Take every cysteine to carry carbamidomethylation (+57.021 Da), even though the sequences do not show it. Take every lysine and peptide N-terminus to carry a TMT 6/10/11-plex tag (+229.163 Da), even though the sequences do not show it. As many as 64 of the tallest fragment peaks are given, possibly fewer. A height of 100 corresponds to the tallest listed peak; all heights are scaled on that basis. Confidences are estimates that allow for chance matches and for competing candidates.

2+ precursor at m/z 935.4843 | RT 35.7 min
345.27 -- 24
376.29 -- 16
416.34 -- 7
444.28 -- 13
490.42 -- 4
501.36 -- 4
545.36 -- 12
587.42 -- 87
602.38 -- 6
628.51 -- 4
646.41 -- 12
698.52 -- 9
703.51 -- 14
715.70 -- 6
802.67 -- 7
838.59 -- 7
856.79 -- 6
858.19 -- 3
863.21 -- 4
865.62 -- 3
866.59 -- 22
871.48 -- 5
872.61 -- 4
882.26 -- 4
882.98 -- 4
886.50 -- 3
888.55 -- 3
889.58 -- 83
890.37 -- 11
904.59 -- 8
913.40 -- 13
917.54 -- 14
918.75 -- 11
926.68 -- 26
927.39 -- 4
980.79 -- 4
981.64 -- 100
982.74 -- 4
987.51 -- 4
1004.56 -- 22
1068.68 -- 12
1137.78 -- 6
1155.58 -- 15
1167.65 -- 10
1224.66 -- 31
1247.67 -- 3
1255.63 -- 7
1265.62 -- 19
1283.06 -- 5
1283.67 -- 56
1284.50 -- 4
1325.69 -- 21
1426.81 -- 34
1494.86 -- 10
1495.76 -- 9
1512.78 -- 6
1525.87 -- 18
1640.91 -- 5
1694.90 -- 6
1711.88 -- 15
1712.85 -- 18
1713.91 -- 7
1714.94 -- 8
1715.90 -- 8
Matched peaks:
y1 +K 376.29
y2 +N 490.42
y3 +P 587.42
y5 +SQ 802.67
y6 +S 889.58
y7 +D 1004.56
y8 +Y 1167.65
y9 +G 1224.66
y10 +T 1325.69
y11 +T 1426.81
y12 +V 1525.87
b1 +D 345.27
b2 +V 444.28
b3 +T 545.36
b4 +T 646.41
b5 +G 703.51
b6 +Y 866.59
b7 +D 981.64
b8 +S 1068.68
b9 +S 1155.58
b10 +Q 1283.67
b12 +PN 1494.86
y4-NH3 698.52
y6-H2O 871.48
y7-NH3 987.51
b4-H2O 628.51
b10-H2O 1265.62
a2 416.34
a6 838.59
a10 1255.63
p-H2O++ 926.68
b7 iso1 982.74
b10 iso1 1284.50
b12 iso1 1495.76
Possible sequences:
* DVTTGYDSSQPNK 0.99
Modified residues: only the fixed ones | Elemental formula: C74[13C]8H130N18[15N]2O29 | Calculated mass: 1868.9522 Da | Share of listed intensity explained: 78% | Cleavages seen: 12 of 12 | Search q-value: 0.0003 | Protein match: Glucose 1,6-bisphosphate synthase (PGM2L1, Q6PCE3) | Taxon: Homo sapiens | Order not shown by the fragments: none

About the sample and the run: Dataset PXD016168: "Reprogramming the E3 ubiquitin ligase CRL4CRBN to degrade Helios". Source organism: Homo sapiens. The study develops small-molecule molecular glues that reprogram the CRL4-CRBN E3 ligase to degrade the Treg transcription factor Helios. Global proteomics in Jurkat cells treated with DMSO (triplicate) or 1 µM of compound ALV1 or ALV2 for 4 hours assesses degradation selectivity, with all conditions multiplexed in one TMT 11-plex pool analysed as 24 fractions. The sample: run type: fraction series; strain: Jurkat; material: cells; health: T-cell acute lymphoblastic leukemia cell line; time: 4 hours; tmt channels: vehicle (DMSO) x3, ALV1 1 µM, ALV2 1 µM; fraction: 13. The protease used was trypsin. Spectra were recorded on Orbitrap Fusion Lumos using CID fragmentation. Fragment masses are of low resolution, good to about 0.5 m/z.